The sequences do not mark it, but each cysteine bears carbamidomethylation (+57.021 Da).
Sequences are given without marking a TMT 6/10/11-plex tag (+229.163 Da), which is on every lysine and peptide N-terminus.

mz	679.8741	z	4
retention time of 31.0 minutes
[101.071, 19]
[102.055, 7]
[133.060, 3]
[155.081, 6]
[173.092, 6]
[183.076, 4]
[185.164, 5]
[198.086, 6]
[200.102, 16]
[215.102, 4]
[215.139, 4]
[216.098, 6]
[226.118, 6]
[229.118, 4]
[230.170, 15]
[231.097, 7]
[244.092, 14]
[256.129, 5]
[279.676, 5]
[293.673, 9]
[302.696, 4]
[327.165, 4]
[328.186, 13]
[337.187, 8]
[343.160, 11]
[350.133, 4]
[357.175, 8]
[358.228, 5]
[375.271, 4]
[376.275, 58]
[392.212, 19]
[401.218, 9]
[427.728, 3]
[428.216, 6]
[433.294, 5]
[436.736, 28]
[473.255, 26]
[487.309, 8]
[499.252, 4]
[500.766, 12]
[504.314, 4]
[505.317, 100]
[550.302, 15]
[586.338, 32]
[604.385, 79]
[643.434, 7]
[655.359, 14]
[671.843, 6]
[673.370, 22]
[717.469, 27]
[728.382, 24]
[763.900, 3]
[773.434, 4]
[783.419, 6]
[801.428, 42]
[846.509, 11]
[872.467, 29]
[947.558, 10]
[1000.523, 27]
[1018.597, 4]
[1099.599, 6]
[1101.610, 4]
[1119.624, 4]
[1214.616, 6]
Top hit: QDLSQAQVDQLAATATEIVEK
Certainty: 99%
PTMs: only the fixed ones; Mass error: -0.9 ppm; Explained intensity: 75%; Bonds covered: 16 of 20; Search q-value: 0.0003; Protein's organism: Qipengyuania flava; Measured neutral mass: 2715.467 Da
Fragment annotation:
376.275  y1
505.317  y2
604.385  y3
302.696  y3 2+
717.469  y4
846.509  y5
947.558  y6
1018.597  y7
358.228  b1
473.255  b2
586.338  b3
673.370  b4
801.428  b5
872.467  b6
1000.523  b7
1099.599  b8
1214.616  b9
487.309  y2-H2O
655.359  b4-H2O
783.419  b5-H2O
773.434  a5
155.081  int AT-H2O
173.092  int AT
198.086  int SQ-H2O
200.102  int QA
215.102  int VD
216.098  int SQ
229.118  int DL
231.097  int TE
244.092  int DQ
343.160  int QVD
357.175  int DQL
428.216  int DQLA
101.071  immonium Q
102.055  immonium E
230.170  whole tag

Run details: Organism of origin: Qipengyuania flava. The study asks how the cold-seep bacterium Erythrobacter flavus 21-3, which lacks the Sox complex, oxidises thiosulfate and makes zero-valent sulfur. TMT proteomics compared cells grown in 2216E medium with or without 40 mM thiosulfate, harvested at 18 h and 36 h, in three biological replicates. Candidate genes were then tested with knockout mutants. Conditions of this sample: strain: 21-3; genome: CP032228; material: cells; genotype: wild type; medium: 2216E marine broth in artificial seawater. The peptides result from digestion with trypsin. Spectra were recorded on Q Exactive Plus using HCD fragmentation.